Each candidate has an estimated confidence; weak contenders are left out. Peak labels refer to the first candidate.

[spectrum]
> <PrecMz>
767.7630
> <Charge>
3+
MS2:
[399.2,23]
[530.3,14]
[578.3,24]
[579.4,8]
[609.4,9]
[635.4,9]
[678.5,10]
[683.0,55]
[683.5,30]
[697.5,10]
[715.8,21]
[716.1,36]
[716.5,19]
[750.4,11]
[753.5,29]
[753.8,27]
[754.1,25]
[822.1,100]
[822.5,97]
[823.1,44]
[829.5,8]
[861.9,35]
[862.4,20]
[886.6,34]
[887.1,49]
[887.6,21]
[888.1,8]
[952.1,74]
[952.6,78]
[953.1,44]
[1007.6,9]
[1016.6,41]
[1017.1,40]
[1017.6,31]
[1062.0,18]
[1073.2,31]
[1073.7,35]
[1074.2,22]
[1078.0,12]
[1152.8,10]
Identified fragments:
697.5 → y7+
952.6 → y9+ +RV
609.4 → y11++ +HQ
822.1 → y15++
886.6 → y16++ +E
952.1 → y17++ +M
635.4 → y17+++
1016.6 → y18++ +E
1073.2 → y19++ +L
716.1 → y19+++
399.2 → b3+ +[Carbamyl]-ILE
530.3 → b4+ +M
753.5 → b12++
1078.0 → b19++
1007.6 → y18-H2O++
Call: [Carbamyl]-ILEMEPQSLHQRVPVILGAK 85%; alternatively another sequence or form 15%
Modifications: carbamylation on the N-terminus
Molecular formula: C102H173N29O29S
Calculated monoisotopic mass: 2300.2675 Da
Explained intensity: 42%
Protein match: Fructose-1,6-bisphosphatase class 1 (fbp, A0A1E7YKW4)
Location: 303-322
Observed mass: 2300.267 Da

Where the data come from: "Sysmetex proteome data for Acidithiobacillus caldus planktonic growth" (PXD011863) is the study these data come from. Organism of origin: Acidithiobacillus caldus. Cells pelleted, proteins acetone-precipitated, urea/thiourea dissolved, reduced, alkylated, digested with LysC and trypsin, STAGE-tip cleanup; nanoUPLC HSS T3 C18, 180 min gradient, LTQ Orbitrap Elite positive mode, CID ion-trap MS/MS. Experimental condition: material: planktonic cells. The digesting enzyme was trypsin. Spectra were acquired on LTQ Orbitrap Elite. Low-resolution MS/MS; allow 0.5 m/z on fragment masses.